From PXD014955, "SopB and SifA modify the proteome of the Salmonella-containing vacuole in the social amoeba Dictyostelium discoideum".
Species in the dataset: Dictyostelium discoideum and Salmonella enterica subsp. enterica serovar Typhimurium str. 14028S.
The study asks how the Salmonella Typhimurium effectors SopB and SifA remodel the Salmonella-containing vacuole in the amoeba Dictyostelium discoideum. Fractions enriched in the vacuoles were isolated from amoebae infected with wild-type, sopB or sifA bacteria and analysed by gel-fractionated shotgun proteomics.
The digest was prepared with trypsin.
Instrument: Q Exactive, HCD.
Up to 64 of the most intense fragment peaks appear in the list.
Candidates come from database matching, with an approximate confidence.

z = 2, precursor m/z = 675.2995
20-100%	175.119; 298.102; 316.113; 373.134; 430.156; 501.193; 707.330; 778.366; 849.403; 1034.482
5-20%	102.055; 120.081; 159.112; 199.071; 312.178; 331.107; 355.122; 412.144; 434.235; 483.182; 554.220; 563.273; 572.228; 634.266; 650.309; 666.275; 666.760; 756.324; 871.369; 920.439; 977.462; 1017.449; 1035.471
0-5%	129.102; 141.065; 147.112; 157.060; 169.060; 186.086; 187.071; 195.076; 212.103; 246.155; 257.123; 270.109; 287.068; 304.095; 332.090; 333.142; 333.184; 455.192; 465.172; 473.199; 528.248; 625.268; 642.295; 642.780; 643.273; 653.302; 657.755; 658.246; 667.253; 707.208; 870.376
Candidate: (fo)-ASEGGAAAGSETSAR
How sure: likely, 75%
Alternative assignments: AS(fo)EGGAAAGSETSAR [unlikely, 15%]
The peaks do not settle the modification site.
Protein's organism: Dictyostelium discoideum
Measured neutral mass: 1348.584 Da
Peak annotations, taking the likeliest candidate: 102.055 (immonium E), 169.060 (b2-H2O), 175.119 (y1), 186.086 (internal-GGA), 187.071 (b2), 246.155 (y2), 257.123 (internal-GGAA), 298.102 (b3-H2O), 316.113 (b3), 333.184 (y3), 355.122 (b4-H2O), 373.134 (b4), 412.144 (b5-H2O), 430.156 (b5), 434.235 (y4), 473.199 (a6), 483.182 (b6-H2O), 501.193 (b6), 554.220 (b7-H2O), 563.273 (y5), 572.228 (b7), 643.273 (b8), 650.309 (y6), 707.330 (y7), 778.366 (y8), 849.403 (y9), 920.439 (y10), 977.462 (y11), 1017.449 (y12-NH3), 1034.482 (y12)